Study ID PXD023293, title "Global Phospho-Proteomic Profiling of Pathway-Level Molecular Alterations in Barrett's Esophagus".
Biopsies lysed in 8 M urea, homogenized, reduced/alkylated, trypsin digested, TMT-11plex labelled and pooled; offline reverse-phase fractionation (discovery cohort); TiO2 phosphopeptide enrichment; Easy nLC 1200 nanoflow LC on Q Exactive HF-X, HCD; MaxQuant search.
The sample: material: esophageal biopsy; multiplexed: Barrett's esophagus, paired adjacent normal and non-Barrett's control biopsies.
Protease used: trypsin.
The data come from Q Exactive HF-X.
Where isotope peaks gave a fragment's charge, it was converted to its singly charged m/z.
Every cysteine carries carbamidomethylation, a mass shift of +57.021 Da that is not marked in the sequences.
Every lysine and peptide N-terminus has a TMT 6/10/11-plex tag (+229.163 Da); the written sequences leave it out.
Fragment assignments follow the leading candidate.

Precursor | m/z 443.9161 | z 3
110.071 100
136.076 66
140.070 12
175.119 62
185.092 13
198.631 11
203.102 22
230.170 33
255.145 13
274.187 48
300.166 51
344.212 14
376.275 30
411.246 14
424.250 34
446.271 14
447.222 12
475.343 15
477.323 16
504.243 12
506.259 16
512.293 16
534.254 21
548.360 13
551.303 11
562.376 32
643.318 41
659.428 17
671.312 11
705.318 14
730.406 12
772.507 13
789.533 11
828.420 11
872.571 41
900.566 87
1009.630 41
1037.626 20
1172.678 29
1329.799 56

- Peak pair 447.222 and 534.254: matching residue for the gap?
  The distance between the peaks is 87.032, which fits the residue mass of serine (S), 87.032.

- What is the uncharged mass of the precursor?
  M = (m/z − 1.00728) × 3 = 1328.726 Da.

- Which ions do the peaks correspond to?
  110.071 -> immonium H | 230.170 -> tag ion | 376.275 -> y1+ | 447.222 -> b2+ | 475.343 -> y2+ | 506.259 -> a3+ | 534.254 -> b3+ | 562.376 -> y3+ | 643.318 -> a4+ | 659.428 -> y4+ | 671.312 -> b4+

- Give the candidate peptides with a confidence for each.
  GCSHPSVK (almost certain)

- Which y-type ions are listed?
  y1, y2, y3 and y4.

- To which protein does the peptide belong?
  von Willebrand factor (VWF, P04275), residues 913 to 920.

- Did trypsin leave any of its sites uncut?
  No missed cleavages.